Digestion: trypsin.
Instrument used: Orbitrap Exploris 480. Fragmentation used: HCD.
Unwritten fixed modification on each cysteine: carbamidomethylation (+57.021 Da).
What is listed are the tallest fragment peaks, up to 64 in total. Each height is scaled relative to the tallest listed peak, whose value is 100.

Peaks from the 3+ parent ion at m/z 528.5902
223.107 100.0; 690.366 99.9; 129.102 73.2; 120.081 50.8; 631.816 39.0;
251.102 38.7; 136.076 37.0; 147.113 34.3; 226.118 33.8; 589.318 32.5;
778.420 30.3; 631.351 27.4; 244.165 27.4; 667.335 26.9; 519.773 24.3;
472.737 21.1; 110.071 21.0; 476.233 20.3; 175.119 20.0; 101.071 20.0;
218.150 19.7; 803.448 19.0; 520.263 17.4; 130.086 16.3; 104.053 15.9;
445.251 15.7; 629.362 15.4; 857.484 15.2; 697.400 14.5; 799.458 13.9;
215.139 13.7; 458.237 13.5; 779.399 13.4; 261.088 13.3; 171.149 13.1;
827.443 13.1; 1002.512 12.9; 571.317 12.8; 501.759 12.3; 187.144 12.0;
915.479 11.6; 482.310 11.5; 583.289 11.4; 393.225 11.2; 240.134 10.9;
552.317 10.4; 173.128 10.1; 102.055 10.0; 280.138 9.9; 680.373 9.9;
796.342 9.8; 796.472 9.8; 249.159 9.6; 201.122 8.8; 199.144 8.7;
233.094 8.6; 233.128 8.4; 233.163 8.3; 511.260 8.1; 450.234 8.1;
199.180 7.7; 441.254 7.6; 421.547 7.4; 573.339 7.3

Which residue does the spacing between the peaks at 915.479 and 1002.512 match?
The difference is 87.033, which corresponds to serine (S), residue mass 87.032.

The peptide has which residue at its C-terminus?
Arginine (R)

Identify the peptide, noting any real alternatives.
SYAPYSHFSVGAAAR - very high

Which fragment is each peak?
175.119 → y(1)
445.251 → y(5)
631.351 → y(7)
778.420 → y(8)
915.479 → y(9)
1002.512 → y(10)
501.759 → y(10)^2
583.289 → y(11)^2
631.816 → y(12)^2
421.547 → y(12)^3
667.335 → y(13)^2
251.102 → b(2)
233.094 → b(2)-H2O
223.107 → a(2)
110.071 → imm(H)
120.081 → imm(F)
136.076 → imm(Y)